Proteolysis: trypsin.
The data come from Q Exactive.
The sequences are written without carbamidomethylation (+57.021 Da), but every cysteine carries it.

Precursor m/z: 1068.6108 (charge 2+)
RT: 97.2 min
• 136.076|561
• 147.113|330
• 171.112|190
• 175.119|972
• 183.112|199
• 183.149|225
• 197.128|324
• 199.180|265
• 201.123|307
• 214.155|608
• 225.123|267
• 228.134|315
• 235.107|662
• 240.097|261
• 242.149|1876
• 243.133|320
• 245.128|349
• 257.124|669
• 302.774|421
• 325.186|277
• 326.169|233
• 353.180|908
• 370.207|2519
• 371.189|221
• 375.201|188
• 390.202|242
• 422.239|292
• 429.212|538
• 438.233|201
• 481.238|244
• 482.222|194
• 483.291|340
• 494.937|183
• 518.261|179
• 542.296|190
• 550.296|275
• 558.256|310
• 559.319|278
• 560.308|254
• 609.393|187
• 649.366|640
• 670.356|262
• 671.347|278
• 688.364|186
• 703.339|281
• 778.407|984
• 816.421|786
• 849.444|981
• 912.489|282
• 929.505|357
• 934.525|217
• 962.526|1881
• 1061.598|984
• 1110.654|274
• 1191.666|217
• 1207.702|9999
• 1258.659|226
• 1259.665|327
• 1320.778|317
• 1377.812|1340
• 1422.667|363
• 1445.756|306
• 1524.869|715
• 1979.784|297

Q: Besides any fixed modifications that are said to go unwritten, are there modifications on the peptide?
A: No modification to report.

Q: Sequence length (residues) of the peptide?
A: Length: 19 residues.

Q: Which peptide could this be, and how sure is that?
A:
1) IQQIEFGLPPVQQVEALVK, 99%

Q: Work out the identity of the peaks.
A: 147.11 (y1+) | 171.11 (internal GL) | 197.13 (internal PV) | 214.16 (a2+) | 225.12 (b2-NH3+) | 228.13 (internal VQ) | 242.15 (b2+) | 243.13 (internal IE) | 257.12 (internal QQ) | 325.19 (internal PVQ) | 353.18 (b3-NH3+) | 370.21 (b3+) | 371.19 (internal QIE) | 390.20 (internal IEF) | 422.24 (internal PPVQ) | 483.29 (b4+) | 518.26 (internal QIEF) | 550.30 (internal PPVQQ) | 649.37 (internal PPVQQV) | 816.42 (b7+) | 912.49 (b8-NH3+) | 929.51 (b8+) | 1110.65 (y10+) | 1207.70 (y11+) | 1320.78 (y12+) | 1377.81 (y13+) | 1524.87 (y14+)

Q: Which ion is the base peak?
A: m/z 1207.702, ion y11+, the last 11 residues (PPVQQVEALVK), charge 1+.

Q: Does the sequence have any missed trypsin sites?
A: No missed sites.

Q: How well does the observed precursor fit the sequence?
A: The computed m/z is 1068.6068; the error is therefore +3.7 ppm.